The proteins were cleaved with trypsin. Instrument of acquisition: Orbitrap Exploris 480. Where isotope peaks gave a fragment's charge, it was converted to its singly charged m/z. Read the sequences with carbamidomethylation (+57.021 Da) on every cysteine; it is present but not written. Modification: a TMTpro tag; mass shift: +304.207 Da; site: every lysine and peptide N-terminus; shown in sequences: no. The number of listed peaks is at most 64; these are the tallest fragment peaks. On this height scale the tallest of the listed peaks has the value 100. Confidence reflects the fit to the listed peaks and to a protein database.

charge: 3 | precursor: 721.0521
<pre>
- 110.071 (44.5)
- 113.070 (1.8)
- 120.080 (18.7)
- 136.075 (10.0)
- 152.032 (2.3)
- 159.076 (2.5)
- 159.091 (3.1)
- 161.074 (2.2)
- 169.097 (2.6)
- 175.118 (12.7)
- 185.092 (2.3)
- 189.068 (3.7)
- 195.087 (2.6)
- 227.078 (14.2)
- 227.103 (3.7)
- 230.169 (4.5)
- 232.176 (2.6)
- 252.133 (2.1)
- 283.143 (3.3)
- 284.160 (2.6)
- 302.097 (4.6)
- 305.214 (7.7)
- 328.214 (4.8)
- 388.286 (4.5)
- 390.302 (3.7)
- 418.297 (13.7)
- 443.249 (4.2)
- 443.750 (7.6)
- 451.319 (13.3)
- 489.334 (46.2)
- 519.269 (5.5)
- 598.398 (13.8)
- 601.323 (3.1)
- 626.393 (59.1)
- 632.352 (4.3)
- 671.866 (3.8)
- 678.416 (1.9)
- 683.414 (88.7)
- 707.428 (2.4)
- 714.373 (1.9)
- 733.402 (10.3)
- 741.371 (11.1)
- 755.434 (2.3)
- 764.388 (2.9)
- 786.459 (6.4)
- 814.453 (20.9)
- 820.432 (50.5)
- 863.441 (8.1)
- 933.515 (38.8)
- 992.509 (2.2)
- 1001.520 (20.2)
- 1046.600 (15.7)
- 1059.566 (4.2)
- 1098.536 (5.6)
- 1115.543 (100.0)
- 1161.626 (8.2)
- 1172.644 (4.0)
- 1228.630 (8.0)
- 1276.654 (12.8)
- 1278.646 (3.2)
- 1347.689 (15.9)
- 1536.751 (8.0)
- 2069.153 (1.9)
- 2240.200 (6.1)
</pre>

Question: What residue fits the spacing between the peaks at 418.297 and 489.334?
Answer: They sit 71.037 apart, and that matches alanine (A) (residue mass 71.037).

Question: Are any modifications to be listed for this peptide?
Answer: The answer is no.

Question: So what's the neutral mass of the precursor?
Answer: First m/z − 1.00728, then × 3: 2160.134 Da.

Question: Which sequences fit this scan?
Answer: LAHGMADDLLSTLCIAR - 99%

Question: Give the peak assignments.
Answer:
1115.54 b8
683.41 b4
626.39 b3
820.43 y7
489.33 b2
110.07 imm H
933.52 y8
814.45 b5
1347.69 y12
1046.60 y9
598.40 a3
418.30 b1
1276.65 y11
175.12 y1
733.40 y6
1161.63 y10
1228.63 b9
305.21 whole tag
786.46 a5
519.27 y4
302.10 int(ADD)
632.35 y5
443.25 b6^2
390.30 a1
189.07 int(GM)
195.09 int(HG)
161.07 int(GM-CO)

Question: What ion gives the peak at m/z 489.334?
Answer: Peak at m/z 489.334, assigned b2: the first 2 residues (LA), charge 1+.

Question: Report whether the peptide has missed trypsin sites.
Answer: There are none.

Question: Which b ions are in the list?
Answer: b1, b2, b3, b4, b5, b6, b8 and b9.